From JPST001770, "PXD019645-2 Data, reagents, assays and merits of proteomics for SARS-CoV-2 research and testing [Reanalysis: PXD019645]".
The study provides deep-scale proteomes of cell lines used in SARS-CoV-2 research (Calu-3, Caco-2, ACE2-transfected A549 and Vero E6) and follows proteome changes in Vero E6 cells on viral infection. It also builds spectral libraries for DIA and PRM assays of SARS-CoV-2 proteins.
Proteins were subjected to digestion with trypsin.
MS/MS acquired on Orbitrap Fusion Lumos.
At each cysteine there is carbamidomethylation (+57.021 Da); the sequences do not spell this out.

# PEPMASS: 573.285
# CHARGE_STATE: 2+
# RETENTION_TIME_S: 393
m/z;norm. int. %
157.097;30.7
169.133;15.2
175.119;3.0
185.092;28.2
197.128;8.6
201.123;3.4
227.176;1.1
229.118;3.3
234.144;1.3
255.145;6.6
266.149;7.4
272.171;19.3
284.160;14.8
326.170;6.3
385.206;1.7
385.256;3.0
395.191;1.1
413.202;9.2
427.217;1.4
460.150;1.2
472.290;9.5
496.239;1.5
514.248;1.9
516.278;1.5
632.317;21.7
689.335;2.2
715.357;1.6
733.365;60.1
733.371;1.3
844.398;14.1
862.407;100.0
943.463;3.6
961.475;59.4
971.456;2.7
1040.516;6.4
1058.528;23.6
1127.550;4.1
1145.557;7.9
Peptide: SPVETCSIPR
Confidence: almost certain, 99%
Modified residues: only the fixed ones; Formula: C47H80N14O17S; Monoisotopic mass: 1144.5547 Da; Intensity explained: 97%; Cleavages seen: 9 of 9; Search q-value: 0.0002
Fragment assignments:
m/z 157.097: a2
m/z 169.133: internal PV-CO
m/z 175.119: y1
m/z 185.092: b2
m/z 197.128: internal PV
m/z 201.123: internal SI
m/z 229.118: internal VE
m/z 255.145: y2-NH3
m/z 266.149: b3-H2O
m/z 272.171: y2
m/z 284.160: b3
m/z 326.170: internal PVE
m/z 385.206: a4
m/z 385.256: y3
m/z 395.191: b4-H2O
m/z 413.202: b4
m/z 427.217: internal PVET
m/z 472.290: y4
m/z 496.239: b5-H2O
m/z 514.248: b5
m/z 632.317: y5
m/z 715.357: y6-H2O
m/z 733.365: y6
m/z 844.398: y7-H2O
m/z 862.407: y7
m/z 943.463: y8-H2O
m/z 961.475: y8
m/z 971.456: b9
m/z 1040.516: y9-H2O
m/z 1058.528: y9
m/z 1145.557: precursor